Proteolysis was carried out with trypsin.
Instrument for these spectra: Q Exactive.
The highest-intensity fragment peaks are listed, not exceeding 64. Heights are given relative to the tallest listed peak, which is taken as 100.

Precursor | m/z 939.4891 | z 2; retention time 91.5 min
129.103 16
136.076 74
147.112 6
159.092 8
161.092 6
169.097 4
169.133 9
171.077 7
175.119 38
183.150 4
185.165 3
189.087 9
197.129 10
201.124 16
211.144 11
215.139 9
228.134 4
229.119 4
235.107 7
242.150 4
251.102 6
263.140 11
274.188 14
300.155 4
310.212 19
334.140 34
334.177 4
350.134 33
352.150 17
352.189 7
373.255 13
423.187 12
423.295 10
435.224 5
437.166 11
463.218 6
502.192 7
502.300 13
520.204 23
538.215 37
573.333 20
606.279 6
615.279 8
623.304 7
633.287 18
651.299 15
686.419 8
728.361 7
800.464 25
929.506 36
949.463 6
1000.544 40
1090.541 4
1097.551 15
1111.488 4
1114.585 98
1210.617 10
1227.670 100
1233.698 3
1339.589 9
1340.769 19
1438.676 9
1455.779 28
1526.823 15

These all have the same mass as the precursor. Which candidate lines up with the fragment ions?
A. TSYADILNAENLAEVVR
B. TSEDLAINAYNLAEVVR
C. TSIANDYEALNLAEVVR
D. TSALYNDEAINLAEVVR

Answer A: TSYADILNAENLAEVVR. A count of matched b and y ions gives 19 for A, 8 for B, 8 for C and 8 for D.

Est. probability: 0.99
Peak annotations: 1227.670 is y11, 1114.585 is y10, 136.076 is Y immonium, 1000.544 is y9, 175.119 is y1, 538.215 is b5, 929.506 is y8, 334.140 is b3-H2O, 350.134 is int YAD, 1455.779 is y13, 800.464 is y7, 520.204 is b5-H2O, 573.333 is y5, 633.287 is b6-H2O, 352.150 is b3, 201.124 is int DI-CO, 651.299 is b6, 1097.551 is y10-NH3, 1526.823 is y14, 274.188 is y2, 502.300 is y4, 373.255 is y3, 423.187 is b4, 437.166 is int SYAD, 189.087 is b2, 686.419 is y6, 171.077 is b2-H2O, 623.304 is a6, 235.107 is int YA, 251.102 is int SY, 161.092 is a2, 463.218 is int YADI, 949.463 is b9, 228.134 is int LN, 300.155 is int ADI, 229.119 is int DI